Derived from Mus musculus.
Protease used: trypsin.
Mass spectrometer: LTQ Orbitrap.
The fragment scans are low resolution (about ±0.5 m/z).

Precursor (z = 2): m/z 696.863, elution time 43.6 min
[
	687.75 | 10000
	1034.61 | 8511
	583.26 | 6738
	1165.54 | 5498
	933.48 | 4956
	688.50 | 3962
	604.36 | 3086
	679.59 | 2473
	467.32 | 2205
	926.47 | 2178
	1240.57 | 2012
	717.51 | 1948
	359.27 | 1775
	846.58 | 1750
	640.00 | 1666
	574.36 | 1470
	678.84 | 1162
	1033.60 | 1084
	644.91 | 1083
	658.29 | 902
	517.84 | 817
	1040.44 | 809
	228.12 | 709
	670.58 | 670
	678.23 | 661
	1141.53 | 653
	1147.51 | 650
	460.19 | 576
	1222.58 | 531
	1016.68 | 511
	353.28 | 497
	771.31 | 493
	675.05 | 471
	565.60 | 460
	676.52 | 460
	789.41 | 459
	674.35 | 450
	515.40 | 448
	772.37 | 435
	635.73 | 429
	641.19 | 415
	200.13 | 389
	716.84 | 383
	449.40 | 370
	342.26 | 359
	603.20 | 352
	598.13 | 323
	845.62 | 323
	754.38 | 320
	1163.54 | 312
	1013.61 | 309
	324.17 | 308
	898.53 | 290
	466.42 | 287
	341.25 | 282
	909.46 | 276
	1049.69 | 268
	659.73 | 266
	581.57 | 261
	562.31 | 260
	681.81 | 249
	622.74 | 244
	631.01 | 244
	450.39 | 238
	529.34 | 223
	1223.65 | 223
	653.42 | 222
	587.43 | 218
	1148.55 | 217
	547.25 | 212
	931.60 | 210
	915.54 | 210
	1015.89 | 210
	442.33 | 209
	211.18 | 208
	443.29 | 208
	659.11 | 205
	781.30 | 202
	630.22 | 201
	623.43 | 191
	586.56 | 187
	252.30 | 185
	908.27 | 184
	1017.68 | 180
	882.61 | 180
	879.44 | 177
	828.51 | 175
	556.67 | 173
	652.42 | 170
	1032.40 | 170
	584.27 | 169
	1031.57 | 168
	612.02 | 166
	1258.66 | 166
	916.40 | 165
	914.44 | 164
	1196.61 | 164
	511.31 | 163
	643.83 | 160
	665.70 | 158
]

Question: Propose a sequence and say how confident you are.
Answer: {"NLMTSEIHNTVK(+6)": 0.99}

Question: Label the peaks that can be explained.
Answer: y3 at 353.28, y4 at 467.32, y5 at 604.36, y6 at 717.51, y7 at 846.58, y8 at 933.48, y9 at 1034.61, y9++ at 517.84, y10 at 1165.54, y10++ at 583.26, y11++ at 640.00, b2 at 228.12, b4 at 460.19, b5 at 547.25, b7 at 789.41, b8 at 926.47, b9 at 1040.44, b10 at 1141.53, b11 at 1240.57, y5-NH3 at 587.43, y7-H2O at 828.51, y8-H2O at 915.54, y10-H2O at 1147.51, y10-H2O++ at 574.36, b2-NH3 at 211.18, b3-H2O at 341.25, b3-NH3 at 342.26, b4-H2O at 442.33, b5-H2O at 529.34, b6-H2O at 658.29, b7-H2O at 771.31, b8-NH3 at 909.46, b11-H2O at 1222.58, a2 at 200.13, b3 or y6++ at 359.27, precursor-H2O++ at 687.75, b6-H2O 13C at 659.11

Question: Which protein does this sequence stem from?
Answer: Centromere/kinetochore protein zw10 homolog (Zw10, O54692), residues 413 to 424.

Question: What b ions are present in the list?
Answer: b2, b4, b5, b7, b8, b9, b10 and b11.

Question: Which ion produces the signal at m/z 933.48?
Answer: What appears at m/z 933.48 is y8, namely the last 8 residues (SEIHNTVK), charge 1+.

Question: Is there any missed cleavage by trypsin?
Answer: Zero.